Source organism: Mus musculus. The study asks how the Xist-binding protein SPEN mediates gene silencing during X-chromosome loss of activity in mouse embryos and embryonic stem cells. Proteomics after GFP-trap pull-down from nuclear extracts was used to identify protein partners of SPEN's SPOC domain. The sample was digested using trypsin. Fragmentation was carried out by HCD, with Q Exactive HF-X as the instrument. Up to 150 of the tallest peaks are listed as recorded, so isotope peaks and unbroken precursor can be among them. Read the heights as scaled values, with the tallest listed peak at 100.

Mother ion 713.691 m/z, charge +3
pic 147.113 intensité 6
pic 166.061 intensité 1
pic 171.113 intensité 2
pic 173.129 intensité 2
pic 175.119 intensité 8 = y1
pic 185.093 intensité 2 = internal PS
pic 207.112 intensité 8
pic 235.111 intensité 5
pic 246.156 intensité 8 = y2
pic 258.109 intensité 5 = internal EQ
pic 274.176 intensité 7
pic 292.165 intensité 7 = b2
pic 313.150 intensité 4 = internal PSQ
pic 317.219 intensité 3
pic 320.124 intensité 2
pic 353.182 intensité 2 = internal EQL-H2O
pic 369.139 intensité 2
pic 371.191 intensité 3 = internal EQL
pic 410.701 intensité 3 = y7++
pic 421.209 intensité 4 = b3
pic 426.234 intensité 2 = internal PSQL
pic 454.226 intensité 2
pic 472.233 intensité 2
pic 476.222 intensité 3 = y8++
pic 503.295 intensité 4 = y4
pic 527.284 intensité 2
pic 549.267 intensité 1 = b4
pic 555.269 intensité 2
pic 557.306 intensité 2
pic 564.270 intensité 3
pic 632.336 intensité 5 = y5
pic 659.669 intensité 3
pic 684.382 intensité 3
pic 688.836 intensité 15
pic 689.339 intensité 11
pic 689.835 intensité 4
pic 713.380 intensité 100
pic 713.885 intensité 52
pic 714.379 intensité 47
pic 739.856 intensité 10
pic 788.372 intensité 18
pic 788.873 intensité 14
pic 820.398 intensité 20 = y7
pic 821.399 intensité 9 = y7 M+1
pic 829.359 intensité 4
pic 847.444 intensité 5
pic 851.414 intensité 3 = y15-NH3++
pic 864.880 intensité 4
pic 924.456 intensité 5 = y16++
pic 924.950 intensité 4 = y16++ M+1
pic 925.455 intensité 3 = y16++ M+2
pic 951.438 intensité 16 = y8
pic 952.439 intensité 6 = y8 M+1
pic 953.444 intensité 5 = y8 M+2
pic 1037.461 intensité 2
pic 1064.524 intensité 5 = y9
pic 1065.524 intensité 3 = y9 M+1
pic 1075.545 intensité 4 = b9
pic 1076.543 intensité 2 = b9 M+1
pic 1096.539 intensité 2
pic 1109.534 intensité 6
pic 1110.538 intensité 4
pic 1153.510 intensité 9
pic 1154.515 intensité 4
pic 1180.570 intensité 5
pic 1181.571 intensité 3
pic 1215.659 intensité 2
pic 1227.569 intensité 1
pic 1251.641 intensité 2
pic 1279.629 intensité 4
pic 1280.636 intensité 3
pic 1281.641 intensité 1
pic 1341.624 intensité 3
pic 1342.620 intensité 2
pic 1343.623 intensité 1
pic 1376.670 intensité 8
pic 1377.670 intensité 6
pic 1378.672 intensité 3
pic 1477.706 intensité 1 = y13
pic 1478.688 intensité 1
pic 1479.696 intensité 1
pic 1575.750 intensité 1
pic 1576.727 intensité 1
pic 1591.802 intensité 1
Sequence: YKEQLTPSQLMGMEKEAR [secure, 99%]
Mods: none
Backbone bonds with an ion: 11 of 17
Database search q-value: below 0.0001
Taxon: Mus musculus
Observed mass: 2138.051 Da
Another precursor seems to contribute: RAQLSQYFDAVK, 2+, precursor 713.38. Ions: 147.113 y1 | 317.219 y3 | 684.382 b6 | 847.444 b7 | 1109.534 b9 | 1180.570 b10